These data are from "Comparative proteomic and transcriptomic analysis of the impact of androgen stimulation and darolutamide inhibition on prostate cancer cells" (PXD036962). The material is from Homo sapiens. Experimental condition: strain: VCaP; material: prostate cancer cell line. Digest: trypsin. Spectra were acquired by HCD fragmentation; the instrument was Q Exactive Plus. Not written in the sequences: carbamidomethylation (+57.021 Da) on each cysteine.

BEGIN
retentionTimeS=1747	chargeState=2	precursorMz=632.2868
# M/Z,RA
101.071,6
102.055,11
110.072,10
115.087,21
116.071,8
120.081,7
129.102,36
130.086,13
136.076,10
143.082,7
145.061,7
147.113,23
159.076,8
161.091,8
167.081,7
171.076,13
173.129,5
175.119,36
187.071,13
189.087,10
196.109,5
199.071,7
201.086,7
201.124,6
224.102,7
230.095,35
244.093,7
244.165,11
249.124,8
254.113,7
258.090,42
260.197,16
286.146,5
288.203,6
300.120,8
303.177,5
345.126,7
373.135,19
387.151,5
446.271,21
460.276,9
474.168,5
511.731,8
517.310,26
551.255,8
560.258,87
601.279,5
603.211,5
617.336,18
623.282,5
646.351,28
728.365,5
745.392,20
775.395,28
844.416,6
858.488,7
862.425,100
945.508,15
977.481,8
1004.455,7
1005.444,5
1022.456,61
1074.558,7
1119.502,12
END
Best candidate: GSPCSEEAGTLR, 99%
Modifications: only the fixed ones; Calculated mass: 1262.5561 Da; Mass error: +2.3 ppm; Bonds covered: 9 of 11; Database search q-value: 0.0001; Residues the ladder does not order: G1-S2, G9-T10
Fragment matches:
102.055 E immonium
145.061 b2
159.076 internal-GT
175.119 y1
201.086 internal-EA
224.102 b3-H2O
230.095 internal-PC-CO
258.090 internal-PC
288.203 y2
387.151 internal-EEAG
446.271 y4
474.168 internal-PCSE
511.731 y9^2+
517.310 y5
551.255 y10-H2O^2+
560.258 y10^2+
603.211 internal-PCSEE
623.282 precursor-H2O^2+
646.351 y6
775.395 y7
844.416 y8-H2O
862.425 y8
1022.456 y9
1119.502 y10